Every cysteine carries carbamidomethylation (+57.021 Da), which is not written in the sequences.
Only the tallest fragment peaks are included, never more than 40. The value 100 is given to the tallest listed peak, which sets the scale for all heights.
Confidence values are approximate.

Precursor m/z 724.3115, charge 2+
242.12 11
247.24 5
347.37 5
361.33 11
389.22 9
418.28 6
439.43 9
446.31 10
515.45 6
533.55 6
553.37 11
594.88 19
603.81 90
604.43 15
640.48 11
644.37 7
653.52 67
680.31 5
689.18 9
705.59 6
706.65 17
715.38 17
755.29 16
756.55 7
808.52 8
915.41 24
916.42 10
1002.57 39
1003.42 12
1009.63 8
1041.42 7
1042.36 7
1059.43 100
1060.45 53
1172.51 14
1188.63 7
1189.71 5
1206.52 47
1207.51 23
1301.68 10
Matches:
1. AAVFGSCDSNYEK (99%)
Precursor error: -0.1 ppm; Bond coverage: 12 of 12; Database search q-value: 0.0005; Source protein: Flavodoxin (HNR31_001519, A0A7W0BYA3); Location: 85-97; Species: Thermaerobacillus caldiproteolyticus; Order not shown by the fragments: none
Peak assignments: 439.43 -> y3, 553.37 -> y4, 640.48 -> y5, 755.29 -> y6, 915.41 -> y7, 1002.57 -> y8, 1059.43 -> y9, 1206.52 -> y10, 603.81 -> y10 2+, 653.52 -> y11 2+, 689.18 -> y12 2+, 242.12 -> b3, 389.22 -> b4, 446.31 -> b5, 533.55 -> b6, 808.52 -> b8, 1009.63 -> b10, 1172.51 -> b11, 1301.68 -> b12, 1041.42 -> y9-H2O, 1042.36 -> y9-NH3, 1188.63 -> y10-H2O, 594.88 -> y10-H2O 2+, 644.37 -> y11-H2O 2+, 515.45 -> b6-H2O, 361.33 -> a4, 418.28 -> a5, 715.38 -> precursor-H2O 2+, 916.42 -> y7 iso1, 1003.42 -> y8 iso1, 1060.45 -> y9 iso1, 1189.71 -> y10-H2O iso1, 1207.51 -> y10 iso1

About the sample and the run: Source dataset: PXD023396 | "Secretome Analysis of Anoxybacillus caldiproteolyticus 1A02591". The specimen is from Thermaerobacillus caldiproteolyticus. Sample details: strain: 1A02591; material: culture supernatant (secretome); medium: casein medium (0.3% casein, 0.2% yeast extract, artificial seawater, pH 7.5); time: 12 h growth at 55°C; extract: TCA/acetone precipitated proteins, trypsin digest; genome: JAEILW000000000. The peptides come from proteins digested with trypsin. Instrument: LTQ Orbitrap Elite, CID. MS2 resolution: low (0.5 m/z tolerance).